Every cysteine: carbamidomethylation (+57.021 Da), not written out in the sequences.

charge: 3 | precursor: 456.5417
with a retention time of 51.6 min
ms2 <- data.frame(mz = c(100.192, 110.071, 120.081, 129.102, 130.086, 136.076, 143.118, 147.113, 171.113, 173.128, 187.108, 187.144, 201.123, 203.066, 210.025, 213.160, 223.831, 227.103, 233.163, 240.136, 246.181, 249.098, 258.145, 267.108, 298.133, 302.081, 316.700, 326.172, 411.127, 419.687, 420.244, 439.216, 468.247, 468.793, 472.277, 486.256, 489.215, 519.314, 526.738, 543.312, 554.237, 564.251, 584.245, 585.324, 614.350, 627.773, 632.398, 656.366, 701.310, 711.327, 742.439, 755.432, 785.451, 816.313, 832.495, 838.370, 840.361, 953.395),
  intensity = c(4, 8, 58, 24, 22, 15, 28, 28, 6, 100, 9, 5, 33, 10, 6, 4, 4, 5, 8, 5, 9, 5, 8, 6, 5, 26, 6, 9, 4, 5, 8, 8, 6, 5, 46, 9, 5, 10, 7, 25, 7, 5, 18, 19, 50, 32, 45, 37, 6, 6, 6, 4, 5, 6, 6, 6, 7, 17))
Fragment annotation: 147.113 is y1 +K; 439.216 is y3 +YE; 554.237 is y4 +D; 701.310 is y5 +F; 838.370 is y6 +H; 419.687 is y6^2; 953.395 is y7 +D; 526.738 is y8^2 +V; 584.245 is y9^2 +D; 627.773 is y10^2 +S; 201.123 is b2 +LS; 129.102 is y1-H2O; 130.086 is y1-NH3; 258.145 is y2-H2O; 173.128 is a2; 203.066 is int. SD; 110.071 is H immonium; 120.081 is F immonium; 136.076 is Y immonium
Hits:
* LSDVDHFDYEK (0.99)
Mods: none
Monoisotopic mass: 1366.6041 Da
Precursor error: -0.6 ppm
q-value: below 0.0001
Observed mass: 1366.603 Da
Looks chimeric with: KEEVVAVAAPEVK (3+), giving 246.181 is y2; 472.277 is y4; 486.256 is b4; 543.312 is y5; 585.324 is b5; 614.350 is y6

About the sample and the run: Experimental condition: organism: Liquorilactobacillus hordei; strain: TMW 1.1822; material: whole culture cells; treatment: none (single culture); time: 10 hour; medium: water kefir medium. Proteins were cut into peptides with trypsin. Measured on Q Exactive HF (HCD).